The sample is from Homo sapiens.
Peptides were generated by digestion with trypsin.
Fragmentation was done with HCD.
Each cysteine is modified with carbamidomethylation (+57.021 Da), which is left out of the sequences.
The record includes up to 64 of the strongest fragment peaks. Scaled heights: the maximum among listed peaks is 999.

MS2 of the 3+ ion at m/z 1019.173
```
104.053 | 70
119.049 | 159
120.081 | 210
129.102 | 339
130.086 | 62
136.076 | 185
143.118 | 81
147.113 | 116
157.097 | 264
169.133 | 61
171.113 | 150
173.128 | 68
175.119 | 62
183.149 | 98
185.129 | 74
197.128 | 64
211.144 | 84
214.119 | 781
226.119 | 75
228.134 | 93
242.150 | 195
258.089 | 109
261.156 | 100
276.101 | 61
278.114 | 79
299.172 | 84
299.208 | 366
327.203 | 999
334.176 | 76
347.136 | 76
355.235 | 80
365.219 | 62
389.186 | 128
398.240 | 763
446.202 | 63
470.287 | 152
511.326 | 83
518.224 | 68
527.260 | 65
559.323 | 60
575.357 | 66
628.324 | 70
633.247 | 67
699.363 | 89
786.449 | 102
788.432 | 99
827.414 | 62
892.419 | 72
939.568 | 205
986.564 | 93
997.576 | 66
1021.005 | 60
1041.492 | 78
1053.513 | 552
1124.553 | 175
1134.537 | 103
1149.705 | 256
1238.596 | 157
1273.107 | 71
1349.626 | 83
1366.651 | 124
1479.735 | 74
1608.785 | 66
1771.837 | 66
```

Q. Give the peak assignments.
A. 147.113 is y1+, 628.324 is y5+, 699.363 is y6+, 827.414 is y7+, 1053.513 is y9+, 527.260 is y9++, 1124.553 is y10+, 1238.596 is y11+, 1366.651 is y12+, 1479.735 is y13+, 1608.785 is y14+, 1771.837 is y15+, 1041.492 is y17++, 1134.537 is y19++, 1273.107 is y21++, 157.097 is b1+, 214.119 is b2+, 327.203 is b3+, 398.240 is b4+, 511.326 is b5+, 788.432 is b7+, 130.086 is y1-NH3+, 1349.626 is y12-NH3+, 129.102 is a1+, 299.208 is a3+, 143.118 is internal GL-CO, 171.113 is internal GL, 185.129 is internal LA, 228.134 is internal LN, 242.150 is internal IQ, 278.114 is internal NY, 299.172 is internal ALN, 334.176 is internal SVF, 355.235 is internal GLAL, 120.081 is F immonium, 136.076 is Y immonium

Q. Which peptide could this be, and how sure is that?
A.
#1 (+43.01)-LGLALNYSVFYYEIQNAPEQACHLAK: 99%

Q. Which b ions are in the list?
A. b1, b2, b3, b4, b5 and b7.

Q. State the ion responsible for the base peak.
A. The peak at m/z 327.203 is b3+: the first 3 residues (LGL), charge 1+.

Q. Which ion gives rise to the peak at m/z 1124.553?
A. At m/z 1124.553 the ion is y10+, which denotes the last 10 residues (APEQACHLAK), charge 1+.

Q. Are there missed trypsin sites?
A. There are none.